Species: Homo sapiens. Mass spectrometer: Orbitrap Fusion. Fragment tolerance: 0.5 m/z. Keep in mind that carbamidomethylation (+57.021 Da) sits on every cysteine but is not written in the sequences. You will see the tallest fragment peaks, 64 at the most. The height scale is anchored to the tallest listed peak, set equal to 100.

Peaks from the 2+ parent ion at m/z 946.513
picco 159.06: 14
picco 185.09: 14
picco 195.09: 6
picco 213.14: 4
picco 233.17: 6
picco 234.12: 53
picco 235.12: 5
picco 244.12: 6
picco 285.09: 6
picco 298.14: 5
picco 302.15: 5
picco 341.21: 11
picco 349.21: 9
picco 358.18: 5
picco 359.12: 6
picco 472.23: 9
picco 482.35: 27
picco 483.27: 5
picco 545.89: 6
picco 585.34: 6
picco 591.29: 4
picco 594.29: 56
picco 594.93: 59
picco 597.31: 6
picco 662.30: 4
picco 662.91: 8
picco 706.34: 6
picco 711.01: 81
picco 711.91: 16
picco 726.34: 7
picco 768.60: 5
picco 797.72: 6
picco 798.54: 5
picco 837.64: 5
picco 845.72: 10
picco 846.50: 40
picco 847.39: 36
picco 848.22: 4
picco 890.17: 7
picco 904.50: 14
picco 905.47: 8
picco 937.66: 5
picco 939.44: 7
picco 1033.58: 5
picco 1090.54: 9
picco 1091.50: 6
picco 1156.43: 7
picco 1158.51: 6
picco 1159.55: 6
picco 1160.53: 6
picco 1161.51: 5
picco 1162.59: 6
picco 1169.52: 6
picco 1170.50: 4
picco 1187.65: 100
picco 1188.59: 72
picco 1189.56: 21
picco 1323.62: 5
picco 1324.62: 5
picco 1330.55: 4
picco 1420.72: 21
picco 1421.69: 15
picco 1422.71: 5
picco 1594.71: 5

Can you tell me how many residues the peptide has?
17 residues.

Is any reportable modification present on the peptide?
Yes; a heavy SILAC label on K6 and a heavy SILAC label on R17.

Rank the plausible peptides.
{"LGWDPK[+8.0142]PGEGHLDALLR[+10.0083]": "99%"}

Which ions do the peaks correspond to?
185.09 = y1; 298.14 = y2; 482.35 = y4; 597.31 = y5; 904.50 = y8; 1033.58 = y9; 1090.54 = y10; 545.89 = y10^2+; 1187.65 = y11; 594.29 = y11^2+; 1323.62 = y12; 662.30 = y12^2+; 1420.72 = y13; 711.01 = y13^2+; 768.60 = y14^2+; 890.17 = y16^2+; 472.23 = b4; 1594.71 = b15; 1169.52 = y11-18; 585.34 = y11-18^2+; 937.66 = parent-18^2+; 159.06 = imm(W); 483.27 = y4 M+1; 905.47 = y8 M+1; 1091.50 = y10 M+1; 1188.59 = y11 M+1; 1324.62 = y12 M+1; 1421.69 = y13 M+1

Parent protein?
Puromycin-sensitive aminopeptidase (NPEPPS, P55786), residues 690 to 706.

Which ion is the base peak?
m/z 1187.65 is labelled y11, which refers to the last 11 residues (PGEGHLDALLR), charge 1+.

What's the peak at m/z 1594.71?
The ion b15 accounts for m/z 1594.71: the first 15 residues (LGWDPKPGEGHLDAL), charge 1+.

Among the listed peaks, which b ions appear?
b4 and b15.